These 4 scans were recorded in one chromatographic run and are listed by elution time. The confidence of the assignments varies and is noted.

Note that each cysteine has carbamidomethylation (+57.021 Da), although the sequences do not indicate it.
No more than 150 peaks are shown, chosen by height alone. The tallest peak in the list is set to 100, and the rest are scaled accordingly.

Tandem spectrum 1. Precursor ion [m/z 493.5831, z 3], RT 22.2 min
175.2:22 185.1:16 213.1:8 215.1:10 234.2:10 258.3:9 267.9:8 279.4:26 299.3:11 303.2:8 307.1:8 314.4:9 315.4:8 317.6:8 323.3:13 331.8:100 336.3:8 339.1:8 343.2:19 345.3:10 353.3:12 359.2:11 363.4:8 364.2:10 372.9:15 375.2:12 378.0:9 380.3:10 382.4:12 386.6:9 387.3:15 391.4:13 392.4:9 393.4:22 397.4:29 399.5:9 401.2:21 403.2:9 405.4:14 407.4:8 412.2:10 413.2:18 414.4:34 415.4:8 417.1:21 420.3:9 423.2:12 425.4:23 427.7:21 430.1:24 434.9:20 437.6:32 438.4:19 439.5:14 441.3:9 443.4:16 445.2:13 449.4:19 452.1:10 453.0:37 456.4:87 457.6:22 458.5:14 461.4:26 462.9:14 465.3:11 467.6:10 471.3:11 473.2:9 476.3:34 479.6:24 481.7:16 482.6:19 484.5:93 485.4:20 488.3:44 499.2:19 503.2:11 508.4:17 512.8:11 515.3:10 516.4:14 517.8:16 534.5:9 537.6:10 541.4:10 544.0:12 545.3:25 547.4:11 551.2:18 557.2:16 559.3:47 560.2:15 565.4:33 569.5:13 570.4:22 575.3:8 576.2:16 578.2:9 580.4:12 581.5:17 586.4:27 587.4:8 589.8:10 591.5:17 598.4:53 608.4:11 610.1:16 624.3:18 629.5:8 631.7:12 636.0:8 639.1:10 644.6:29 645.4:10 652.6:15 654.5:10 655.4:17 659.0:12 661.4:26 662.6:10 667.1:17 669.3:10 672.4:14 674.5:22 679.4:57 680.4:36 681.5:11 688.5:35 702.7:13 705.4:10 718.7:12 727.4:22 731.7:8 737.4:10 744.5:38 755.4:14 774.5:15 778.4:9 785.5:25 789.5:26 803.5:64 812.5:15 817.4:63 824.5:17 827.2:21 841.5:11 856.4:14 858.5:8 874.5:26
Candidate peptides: unidentified

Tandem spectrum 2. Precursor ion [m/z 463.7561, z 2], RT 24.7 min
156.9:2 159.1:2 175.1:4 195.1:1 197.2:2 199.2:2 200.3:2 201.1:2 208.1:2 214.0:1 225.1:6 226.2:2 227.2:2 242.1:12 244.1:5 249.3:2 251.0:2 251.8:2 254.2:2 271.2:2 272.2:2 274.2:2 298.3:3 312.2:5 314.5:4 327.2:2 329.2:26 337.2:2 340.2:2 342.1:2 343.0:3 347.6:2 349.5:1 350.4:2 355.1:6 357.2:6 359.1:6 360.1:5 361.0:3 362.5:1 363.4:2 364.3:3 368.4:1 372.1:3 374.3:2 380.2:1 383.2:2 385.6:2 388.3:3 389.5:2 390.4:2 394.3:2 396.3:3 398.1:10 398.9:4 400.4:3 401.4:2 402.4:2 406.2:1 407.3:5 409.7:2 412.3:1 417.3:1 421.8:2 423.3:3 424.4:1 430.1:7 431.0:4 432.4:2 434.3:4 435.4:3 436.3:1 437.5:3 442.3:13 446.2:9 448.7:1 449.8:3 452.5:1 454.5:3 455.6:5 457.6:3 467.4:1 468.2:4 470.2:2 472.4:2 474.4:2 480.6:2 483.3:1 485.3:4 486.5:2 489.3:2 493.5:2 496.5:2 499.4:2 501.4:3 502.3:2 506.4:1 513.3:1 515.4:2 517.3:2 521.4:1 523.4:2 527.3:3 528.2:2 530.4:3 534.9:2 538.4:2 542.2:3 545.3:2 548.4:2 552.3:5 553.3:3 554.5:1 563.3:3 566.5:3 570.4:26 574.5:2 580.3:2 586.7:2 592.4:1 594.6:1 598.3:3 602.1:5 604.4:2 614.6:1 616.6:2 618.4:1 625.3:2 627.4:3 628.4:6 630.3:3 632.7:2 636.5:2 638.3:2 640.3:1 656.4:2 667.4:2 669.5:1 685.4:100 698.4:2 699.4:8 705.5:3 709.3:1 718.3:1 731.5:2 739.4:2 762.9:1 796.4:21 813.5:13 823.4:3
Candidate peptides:
- LQDQLPGR: probable, 95%
Intensity explained: 43% | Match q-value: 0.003 | Order not shown by the fragments: P6-G7
Interpreted peaks: y1 at 175.1, b2-NH3 at 225.1, b2 at 242.1, y3-NH3 at 312.2, y3 or a3 at 329.2, b3-NH3 at 340.2, b3 at 357.2, y4 at 442.3, b4-NH3 at 468.2, b4 at 485.3, y5 at 570.4, b5 at 598.3, y6 at 685.4, y7-NH3 at 796.4, y7 at 813.5

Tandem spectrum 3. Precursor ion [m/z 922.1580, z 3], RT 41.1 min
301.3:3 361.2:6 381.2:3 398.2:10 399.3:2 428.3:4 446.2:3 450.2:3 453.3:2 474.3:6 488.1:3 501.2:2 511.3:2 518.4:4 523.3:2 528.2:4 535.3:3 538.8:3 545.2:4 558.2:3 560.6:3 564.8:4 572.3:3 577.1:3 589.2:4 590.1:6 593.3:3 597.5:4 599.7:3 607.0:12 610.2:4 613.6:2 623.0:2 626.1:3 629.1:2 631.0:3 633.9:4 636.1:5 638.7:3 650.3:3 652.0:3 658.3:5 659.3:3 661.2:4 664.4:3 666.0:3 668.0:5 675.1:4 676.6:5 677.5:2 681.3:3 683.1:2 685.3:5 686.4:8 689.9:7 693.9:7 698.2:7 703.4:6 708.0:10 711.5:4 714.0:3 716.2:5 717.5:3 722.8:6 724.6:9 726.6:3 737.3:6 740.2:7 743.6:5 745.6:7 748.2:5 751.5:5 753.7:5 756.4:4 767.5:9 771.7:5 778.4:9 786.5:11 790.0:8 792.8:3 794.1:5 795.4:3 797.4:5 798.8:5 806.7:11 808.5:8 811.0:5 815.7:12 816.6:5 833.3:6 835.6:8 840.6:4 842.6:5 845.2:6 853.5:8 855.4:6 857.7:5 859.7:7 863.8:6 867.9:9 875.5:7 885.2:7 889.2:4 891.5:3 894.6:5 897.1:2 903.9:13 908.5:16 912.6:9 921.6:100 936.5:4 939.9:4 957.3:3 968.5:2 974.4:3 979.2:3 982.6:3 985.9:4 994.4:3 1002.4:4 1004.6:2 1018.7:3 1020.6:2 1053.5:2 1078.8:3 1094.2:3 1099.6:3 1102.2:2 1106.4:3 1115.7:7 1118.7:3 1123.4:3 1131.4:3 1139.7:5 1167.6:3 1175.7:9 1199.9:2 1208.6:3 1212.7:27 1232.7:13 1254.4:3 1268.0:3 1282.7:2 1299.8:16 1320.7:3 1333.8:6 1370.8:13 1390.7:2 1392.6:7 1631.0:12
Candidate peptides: unassigned

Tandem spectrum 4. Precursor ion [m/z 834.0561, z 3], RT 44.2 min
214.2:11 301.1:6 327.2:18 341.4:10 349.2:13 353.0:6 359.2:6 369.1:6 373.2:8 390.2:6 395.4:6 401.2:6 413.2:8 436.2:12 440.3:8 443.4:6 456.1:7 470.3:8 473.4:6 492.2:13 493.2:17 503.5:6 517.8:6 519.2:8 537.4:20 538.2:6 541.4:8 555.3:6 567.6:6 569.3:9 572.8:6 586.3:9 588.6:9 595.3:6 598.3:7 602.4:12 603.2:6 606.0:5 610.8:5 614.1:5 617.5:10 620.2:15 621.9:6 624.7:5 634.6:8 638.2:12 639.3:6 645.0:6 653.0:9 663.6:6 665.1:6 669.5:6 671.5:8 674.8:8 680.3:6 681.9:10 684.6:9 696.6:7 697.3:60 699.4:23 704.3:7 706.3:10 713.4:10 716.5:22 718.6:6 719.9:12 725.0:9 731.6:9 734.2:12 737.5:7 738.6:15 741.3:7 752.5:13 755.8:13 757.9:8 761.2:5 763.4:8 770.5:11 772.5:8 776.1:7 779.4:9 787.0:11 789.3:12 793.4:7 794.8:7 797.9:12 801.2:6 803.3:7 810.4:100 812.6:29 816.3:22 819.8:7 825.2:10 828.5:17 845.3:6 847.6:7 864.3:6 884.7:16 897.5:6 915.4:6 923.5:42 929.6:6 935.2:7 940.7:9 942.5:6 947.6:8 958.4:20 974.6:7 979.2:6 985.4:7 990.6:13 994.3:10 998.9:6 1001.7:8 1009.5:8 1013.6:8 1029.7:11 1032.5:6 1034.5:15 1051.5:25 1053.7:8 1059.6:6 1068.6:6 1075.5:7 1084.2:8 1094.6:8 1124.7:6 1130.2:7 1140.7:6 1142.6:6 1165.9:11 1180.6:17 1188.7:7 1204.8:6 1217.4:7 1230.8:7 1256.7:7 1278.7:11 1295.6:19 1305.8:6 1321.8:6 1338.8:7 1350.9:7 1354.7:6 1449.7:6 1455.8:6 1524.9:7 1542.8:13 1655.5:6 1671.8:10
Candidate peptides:
- VNLLEFIESCDEQIICTSSDK: confident, 99%
Intensity explained: 33% | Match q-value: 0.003 | Order not shown by the fragments: V1-N2, S19-K21
Interpreted peaks: b2 at 214.2, b3 at 327.2, y3 at 349.2, y4 at 436.2, b4 at 440.3, y5 at 537.4, b5 at 569.3, y6-NH3 at 680.3, y6 at 697.3, b6-NH3 at 699.4, b6 at 716.5, b13++ at 789.3, y7-NH3 at 793.4, y7 at 810.4, b7-NH3 at 812.6, y8 at 923.5, y9-NH3 at 1034.5, y9 at 1051.5, y10 at 1180.6, y11 at 1295.6, b12 at 1449.7, y12 at 1455.8, y13 at 1542.8, y14 at 1671.8

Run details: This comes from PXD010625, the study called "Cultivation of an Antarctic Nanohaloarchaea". Conditions of this sample: run type: fraction series; organism: Candidatus Nanohaloarchaeum antarcticus with Halorubrum lacusprofundi (enrichment co-culture); material: cells (whole cell protein extract); extract: SDS-PAGE gel slice, in-gel trypsin digest; fraction: gel slice 95-175 kDa. Digested with trypsin. Which instrument? Orbitrap Fusion Lumos. Expect fragment mass errors of up to 0.5 m/z.